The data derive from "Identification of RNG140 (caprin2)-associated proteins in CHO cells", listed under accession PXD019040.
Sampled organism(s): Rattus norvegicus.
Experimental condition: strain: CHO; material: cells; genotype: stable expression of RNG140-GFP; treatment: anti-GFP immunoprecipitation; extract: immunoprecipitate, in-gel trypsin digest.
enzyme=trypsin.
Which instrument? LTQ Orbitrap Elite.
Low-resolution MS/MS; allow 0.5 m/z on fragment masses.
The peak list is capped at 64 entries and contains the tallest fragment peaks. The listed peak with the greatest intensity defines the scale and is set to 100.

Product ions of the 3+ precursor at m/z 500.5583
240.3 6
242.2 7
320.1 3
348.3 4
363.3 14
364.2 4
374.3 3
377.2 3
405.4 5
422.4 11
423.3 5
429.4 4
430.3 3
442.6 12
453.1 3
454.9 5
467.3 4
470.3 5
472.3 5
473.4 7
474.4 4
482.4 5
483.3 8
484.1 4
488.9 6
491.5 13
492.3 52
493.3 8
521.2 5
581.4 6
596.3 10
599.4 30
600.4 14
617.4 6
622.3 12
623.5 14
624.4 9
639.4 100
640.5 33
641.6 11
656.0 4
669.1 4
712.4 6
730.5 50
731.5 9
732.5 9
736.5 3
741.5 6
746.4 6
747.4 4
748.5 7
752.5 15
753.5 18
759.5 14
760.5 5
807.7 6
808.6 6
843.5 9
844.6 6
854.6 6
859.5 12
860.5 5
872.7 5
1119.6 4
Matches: {"EKTEEMLM(ox)Q(deam)SEK": "good"}
Monoisotopic mass: 1498.6531 Da
Precursor error: -0.0 ppm
Explained intensity: 49%
Bonds covered: 5 of 11
From protein: Caprin family member 2 (Caprin2, A0ABK0M449)
Organism: Rattus norvegicus
Neutral mass: 1498.653 Da
Peak labels: y5 639.4; y4 492.3; y5 iso1 640.5; b5-H2O 599.4; y6 752.5; y3 363.3; b5-H2O iso1 600.4; y7(2+) 442.6; y10(2+) or y5-NH3 622.3; b7-H2O(2+) 422.4; b7-H2O 843.5; y4 iso1 493.3; b6 748.5; b5 617.4; b2-H2O 240.3; y3 iso1 364.2; b9-H2O 1119.6